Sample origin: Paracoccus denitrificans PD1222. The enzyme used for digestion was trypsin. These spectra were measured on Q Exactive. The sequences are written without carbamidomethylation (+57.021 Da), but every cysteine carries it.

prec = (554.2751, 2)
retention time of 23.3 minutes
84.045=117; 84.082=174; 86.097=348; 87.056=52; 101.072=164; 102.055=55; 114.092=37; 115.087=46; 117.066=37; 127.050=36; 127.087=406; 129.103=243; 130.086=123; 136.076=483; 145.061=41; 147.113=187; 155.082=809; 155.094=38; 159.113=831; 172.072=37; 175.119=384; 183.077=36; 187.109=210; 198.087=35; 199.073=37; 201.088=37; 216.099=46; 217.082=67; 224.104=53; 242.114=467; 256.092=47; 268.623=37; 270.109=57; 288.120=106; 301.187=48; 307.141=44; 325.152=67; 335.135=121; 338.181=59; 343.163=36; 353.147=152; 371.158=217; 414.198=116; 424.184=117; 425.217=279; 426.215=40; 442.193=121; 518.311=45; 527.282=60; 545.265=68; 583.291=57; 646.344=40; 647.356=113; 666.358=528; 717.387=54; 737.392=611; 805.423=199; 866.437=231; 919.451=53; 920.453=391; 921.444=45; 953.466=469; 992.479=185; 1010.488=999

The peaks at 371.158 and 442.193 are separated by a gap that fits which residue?
Peak-to-peak difference 71.035; matches alanine (A), residue mass 71.037.

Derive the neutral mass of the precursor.
1106.536 Da = 2 × (m/z − 1.00728).

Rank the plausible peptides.
#1 PGSEALQSYR (confident, 99%)

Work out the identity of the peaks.
| m/z | ion |
|---|---|
| 175.119 | y1 |
| 338.181 | y2 |
| 425.217 | y3 |
| 666.358 | y5 |
| 737.392 | y6 |
| 866.437 | y7 |
| 953.466 | y8 |
| 1010.488 | y9 |
| 155.082 | b2 |
| 242.114 | b3 |
| 371.158 | b4 |
| 442.193 | b5 |
| 992.479 | y9-H2O |
| 224.104 | b3-H2O |
| 353.147 | b4-H2O |
| 424.184 | b5-H2O |
| 127.087 | a2 |
| 343.163 | a4 |
| 414.198 | a5 |
| 545.265 | p-H2O²⁺ |
| 117.066 | internal GS-CO |
| 127.050 | internal GS-H2O |
| 145.061 | internal GS |
| 183.077 | internal EA-H2O |
| 198.087 | internal QS-H2O |
| 199.073 | internal SE-H2O |
| 201.088 | internal EA |
| 216.099 | internal QS |
| 217.082 | internal SE |
| 270.109 | internal SEA-H2O |
| 288.120 | internal SEA |
| 84.045 | imm(E-H2O) |
| 86.097 | imm(L/I) |
| 101.072 | imm(Q) |
| 102.055 | imm(E) |
| 136.076 | imm(Y) |

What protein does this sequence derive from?
TRAP dicarboxylate transporter-DctP subunit (Pden_3219, A1B706), residues 319 to 328.

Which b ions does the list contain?
b2, b3, b4 and b5.